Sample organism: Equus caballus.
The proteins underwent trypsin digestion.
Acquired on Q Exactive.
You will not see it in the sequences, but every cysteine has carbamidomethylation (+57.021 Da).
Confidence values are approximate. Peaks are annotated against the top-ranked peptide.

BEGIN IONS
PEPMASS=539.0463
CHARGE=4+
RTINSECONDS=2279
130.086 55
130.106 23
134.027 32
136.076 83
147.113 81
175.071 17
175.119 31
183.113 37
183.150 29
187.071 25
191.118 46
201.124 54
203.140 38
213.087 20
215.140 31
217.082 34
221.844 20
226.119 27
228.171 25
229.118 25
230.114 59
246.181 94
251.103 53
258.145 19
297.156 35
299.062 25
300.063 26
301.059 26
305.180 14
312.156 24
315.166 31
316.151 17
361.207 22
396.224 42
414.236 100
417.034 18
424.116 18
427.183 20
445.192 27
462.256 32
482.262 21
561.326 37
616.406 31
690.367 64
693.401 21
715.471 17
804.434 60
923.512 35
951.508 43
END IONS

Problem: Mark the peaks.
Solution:
| m/z | ion |
|---|---|
| 147.113 | y1 |
| 246.181 | y2 |
| 361.207 | y3 |
| 462.256 | y4 |
| 561.326 | y5 |
| 690.367 | y6 |
| 187.071 | b2 |
| 315.166 | b3 |
| 414.236 | b4 |
| 130.086 | y1-NH3 |
| 228.171 | y2-H2O |
| 297.156 | b3-H2O |
| 396.224 | b4-H2O |
| 316.151 | internal VTD |
| 445.192 | internal EVTD |

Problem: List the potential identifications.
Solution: ADKVPPPRDLQFVEVTDVK, high

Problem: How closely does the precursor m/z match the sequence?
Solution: With a calculated m/z of 539.0455, the error comes to +1.5 ppm.

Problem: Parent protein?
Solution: Fibronectin (FN1, Q28377), residues 904 to 922.

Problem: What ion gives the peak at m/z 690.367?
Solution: m/z: 690.367 | Ion: y6 | Description: the last 6 residues (EVTDVK), charge 1+

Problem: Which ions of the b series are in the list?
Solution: b2, b3 and b4.